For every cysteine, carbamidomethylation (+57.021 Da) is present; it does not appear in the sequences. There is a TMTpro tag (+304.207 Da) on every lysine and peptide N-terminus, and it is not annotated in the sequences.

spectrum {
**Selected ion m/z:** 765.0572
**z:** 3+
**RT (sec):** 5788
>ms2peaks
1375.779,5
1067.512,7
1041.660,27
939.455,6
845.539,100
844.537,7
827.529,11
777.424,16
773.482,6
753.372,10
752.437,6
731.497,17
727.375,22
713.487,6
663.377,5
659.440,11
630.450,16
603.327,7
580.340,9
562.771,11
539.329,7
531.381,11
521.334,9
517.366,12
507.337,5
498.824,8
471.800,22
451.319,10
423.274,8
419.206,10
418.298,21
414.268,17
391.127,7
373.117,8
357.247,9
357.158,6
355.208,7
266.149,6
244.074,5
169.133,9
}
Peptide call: LLQNCNDDSLNVALPM[Oxidation]R, probability 0.90
Modified residues: oxidation on M16
Theoretical neutral mass: 2292.1527 Da
Precursor error: -1.3 ppm
Backbone bonds with an ion: 6 of 16
Protein: Ubiquitin-protein ligase E3C (UBE3C, Q15386)
Position in protein: 154-170
Taxon: Homo sapiens
Order not shown by the fragments: C5-V12, A13-L14, P15-R17
Peak labels:
* 419.206 = y3
* 603.327 = y5
* 418.298 = b1
* 531.381 = b2
* 659.440 = b3
* 773.482 = b4
* 355.208 = y3-CH4SO
* 539.329 = y5-CH4SO
* 752.437 = y7-CH4SO

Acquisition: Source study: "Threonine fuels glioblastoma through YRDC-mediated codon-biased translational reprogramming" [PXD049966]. Sample: Homo sapiens. Cell pellets lysed in NP-40 buffer with protease and phosphatase inhibitors; 50 µg protein trypsin-digested, TMTpro labelled, fractionated, and analysed on an Orbitrap Fusion Lumos with MS2 acquisition. Experimental condition: strain: GSC456; material: glioblastoma stem cells; health: glioblastoma; fraction: 04. The digest was prepared with trypsin. Acquisition details: instrument Orbitrap Fusion Lumos, fragmentation HCD.